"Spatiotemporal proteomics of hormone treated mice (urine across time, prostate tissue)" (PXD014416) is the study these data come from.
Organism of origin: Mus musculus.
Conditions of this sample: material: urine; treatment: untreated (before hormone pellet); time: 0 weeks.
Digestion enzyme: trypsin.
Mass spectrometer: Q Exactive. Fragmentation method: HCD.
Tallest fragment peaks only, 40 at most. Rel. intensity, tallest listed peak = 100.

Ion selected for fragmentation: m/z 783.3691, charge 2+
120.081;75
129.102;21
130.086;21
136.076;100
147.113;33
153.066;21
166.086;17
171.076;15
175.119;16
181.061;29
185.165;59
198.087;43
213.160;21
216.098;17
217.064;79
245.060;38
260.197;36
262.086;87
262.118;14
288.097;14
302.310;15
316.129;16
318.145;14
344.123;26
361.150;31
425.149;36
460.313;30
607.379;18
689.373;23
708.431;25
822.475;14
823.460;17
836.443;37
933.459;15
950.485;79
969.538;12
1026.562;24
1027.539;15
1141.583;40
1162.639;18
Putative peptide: M(ox)NYDGFNTFSILK, 99%
Modified residues: oxidation on M1 | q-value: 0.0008 | Protein's organism: Mus musculus | Peptide ends: one end was not made by the enzyme | Residues whose order the peaks leave open: M1-N2, S10-I11
Assigned peaks:
120.081;75 "immonium F"
129.102;21 "y1-H2O"
130.086;21 "y1-NH3"
136.076;100 "immonium Y"
147.113;33 "y1"
153.066;21 "unassigned"
166.086;17 "unassigned"
171.076;15 "unassigned"
175.119;16 "unassigned"
181.061;29 "unassigned"
185.165;59 "unassigned"
198.087;43 "b2-CH4SO"
213.160;21 "unassigned"
216.098;17 "int. NT"
217.064;79 "unassigned"
245.060;38 "b2-NH3"
260.197;36 "y2"
262.086;87 "b2"
262.118;14 "int. FN"
288.097;14 "unassigned"
302.310;15 "unassigned"
316.129;16 "unassigned"
318.145;14 "unassigned"
344.123;26 "unassigned"
361.150;31 "b3-CH4SO"
425.149;36 "b3"
460.313;30 "y4"
607.379;18 "y5"
689.373;23 "unassigned"
708.431;25 "y6"
822.475;14 "y7"
823.460;17 "unassigned"
836.443;37 "unassigned"
933.459;15 "unassigned"
950.485;79 "unassigned"
969.538;12 "y8"
1026.562;24 "y9"
1027.539;15 "unassigned"
1141.583;40 "y10"
1162.639;18 "unassigned"